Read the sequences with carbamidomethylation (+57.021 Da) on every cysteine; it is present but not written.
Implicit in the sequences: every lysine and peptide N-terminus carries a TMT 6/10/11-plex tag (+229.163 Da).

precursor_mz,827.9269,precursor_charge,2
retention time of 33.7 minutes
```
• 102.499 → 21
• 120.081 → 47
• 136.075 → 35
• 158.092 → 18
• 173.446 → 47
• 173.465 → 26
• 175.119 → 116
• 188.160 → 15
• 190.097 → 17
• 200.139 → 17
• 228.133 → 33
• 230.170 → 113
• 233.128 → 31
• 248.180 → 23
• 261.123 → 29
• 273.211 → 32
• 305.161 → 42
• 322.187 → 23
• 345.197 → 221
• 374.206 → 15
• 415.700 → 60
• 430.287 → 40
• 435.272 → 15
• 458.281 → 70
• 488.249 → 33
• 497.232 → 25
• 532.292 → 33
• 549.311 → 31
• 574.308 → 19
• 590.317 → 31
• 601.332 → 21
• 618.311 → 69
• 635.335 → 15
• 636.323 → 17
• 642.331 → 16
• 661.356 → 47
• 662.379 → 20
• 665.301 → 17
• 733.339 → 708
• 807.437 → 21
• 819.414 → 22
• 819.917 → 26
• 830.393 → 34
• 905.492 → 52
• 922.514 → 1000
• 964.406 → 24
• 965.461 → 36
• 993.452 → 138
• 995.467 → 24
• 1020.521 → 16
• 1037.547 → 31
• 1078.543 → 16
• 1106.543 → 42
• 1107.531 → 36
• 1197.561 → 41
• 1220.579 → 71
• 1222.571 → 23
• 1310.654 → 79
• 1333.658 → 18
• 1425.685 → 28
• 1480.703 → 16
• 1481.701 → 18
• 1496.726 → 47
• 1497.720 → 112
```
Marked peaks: 120.081 [imm. F]; 136.075 [imm. Y]; 158.092 [y1-NH3]; 175.119 [y1]; 200.139 [int LN-CO]; 228.133 [int LN]; 230.170 [whole tag]; 233.128 [int PY-CO]; 261.123 [int PY]; 305.161 [y2-NH3]; 322.187 [y2]; 345.197 [b1]; 374.206 [int PYL]; 430.287 [a2]; 435.272 [y3]; 458.281 [b2]; 488.249 [int PYLN]; 532.292 [y4-NH3]; 549.311 [y4]; 590.317 [a3]; 601.332 [int PYLNL]; 618.311 [b3]; 733.339 [b4]; 819.414 [p-NH3^2+]; 819.917 [p-NH3^2+ M+1]; 830.393 [b5]; 905.492 [y7-NH3]; 922.514 [y7]; 965.461 [a6]; 993.452 [b6]; 1020.521 [y8-NH3]; 1037.547 [y8]; 1078.543 [a7]; 1106.543 [b7]; 1197.561 [y9]; 1220.579 [b8]; 1310.654 [y10]; 1333.658 [b9]
Top candidate: DLCDPYLNLFR - 99%
PTMs: only the fixed ones; Molecular formula: C72[13C]4H116N17[15N]O21S; Intensity explained: 82%; Bond coverage: 10 of 10; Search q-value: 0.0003; Observed mass: 1653.839 Da; Residues whose order the peaks leave open: none

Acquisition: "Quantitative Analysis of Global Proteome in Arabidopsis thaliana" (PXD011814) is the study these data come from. The biological source of the sample is Arabidopsis thaliana. The sample: material: seedling. Protease used: trypsin. Fragment spectra were generated by HCD and measured on Q Exactive.